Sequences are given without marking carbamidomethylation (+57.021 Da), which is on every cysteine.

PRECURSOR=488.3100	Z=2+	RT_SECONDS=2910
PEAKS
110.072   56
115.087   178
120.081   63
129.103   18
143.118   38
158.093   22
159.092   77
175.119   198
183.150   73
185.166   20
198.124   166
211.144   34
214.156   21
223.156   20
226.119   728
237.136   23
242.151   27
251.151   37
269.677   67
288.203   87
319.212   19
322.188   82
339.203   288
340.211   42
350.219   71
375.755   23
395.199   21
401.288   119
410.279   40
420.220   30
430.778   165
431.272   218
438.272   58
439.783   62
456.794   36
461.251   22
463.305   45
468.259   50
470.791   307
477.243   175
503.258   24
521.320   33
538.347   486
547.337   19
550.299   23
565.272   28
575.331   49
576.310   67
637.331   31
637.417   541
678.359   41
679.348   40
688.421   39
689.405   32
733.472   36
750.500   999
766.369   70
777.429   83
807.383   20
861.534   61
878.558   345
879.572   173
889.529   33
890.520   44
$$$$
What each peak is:
y1	175.119
y2	288.203
y3	401.288
y4	538.347
y4(2+)	269.677
y5	637.417
y5(2+)	319.212
y6	750.500
y6(2+)	375.755
y7	878.558
y7(2+)	439.783
b2	226.119
b3	339.203
b4	438.272
b5	575.331
b6	688.421
y1-17	158.093
y4-17	521.320
y6-17	733.472
y7-17	861.534
y7-17(2+)	431.272
a2	198.124
a4	410.279
a5	547.337
internal QL-28	214.156
internal HI-28	223.156
internal VH	237.136
internal QL	242.151
internal HI	251.151
internal LVH	350.219
internal LVHI	463.305
imm H	110.072
Proposed peptide: PQLVHILR (99%)
Modified residues: none
Calculated monoisotopic mass: 974.6025 Da
Precursor mass error: +3.0 ppm
Protein: AP-1 complex subunit gamma-like 2 (AP1G2, O75843)
Position in protein: 218-225
Taxon: Homo sapiens
Observed mass: 974.605 Da

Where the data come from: Material from Homo sapiens was analysed. For these spectra the fragmentation method was HCD.